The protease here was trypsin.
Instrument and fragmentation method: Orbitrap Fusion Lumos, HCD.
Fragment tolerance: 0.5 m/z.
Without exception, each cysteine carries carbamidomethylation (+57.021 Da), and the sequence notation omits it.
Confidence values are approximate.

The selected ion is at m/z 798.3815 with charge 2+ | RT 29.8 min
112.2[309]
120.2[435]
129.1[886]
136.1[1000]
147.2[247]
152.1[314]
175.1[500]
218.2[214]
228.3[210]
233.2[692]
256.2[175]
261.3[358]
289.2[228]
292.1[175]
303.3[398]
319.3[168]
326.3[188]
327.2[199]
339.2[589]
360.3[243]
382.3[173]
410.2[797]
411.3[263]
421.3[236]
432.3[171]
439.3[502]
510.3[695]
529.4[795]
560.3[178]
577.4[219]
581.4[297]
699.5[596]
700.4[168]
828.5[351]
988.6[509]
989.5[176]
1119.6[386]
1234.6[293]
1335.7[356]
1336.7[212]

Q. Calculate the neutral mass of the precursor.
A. M = (m/z − 1.00728) × 2 = 1594.748 Da.

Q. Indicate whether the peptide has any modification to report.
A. No modification to report.

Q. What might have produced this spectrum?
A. {"LFTDMCEGLPEKR": 0.99}

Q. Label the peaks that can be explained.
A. 529.4 (y4), 233.2 (a2), 699.5 (y6), 988.6 (y8), 175.1 (y1), 120.2 (immonium F), 303.3 (y2), 1119.6 (y9), 261.3 (b2), 1335.7 (y11), 828.5 (y7), 1234.6 (y10), 1336.7 (y11 M+1), 560.3 (y9(2+)), 989.5 (y8 M+1), 432.3 (y3), 700.4 (y6 M+1)

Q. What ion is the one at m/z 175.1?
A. m/z 175.1 represents y1, namely the last residue (R), charge 1+.

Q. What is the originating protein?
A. Galactoside O-acetyltransferase (lacA, P07464), residues 14 to 26.

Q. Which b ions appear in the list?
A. b2.

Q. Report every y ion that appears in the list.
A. y1, y2, y3, y4, y6, y7, y8, y9, y10 and y11.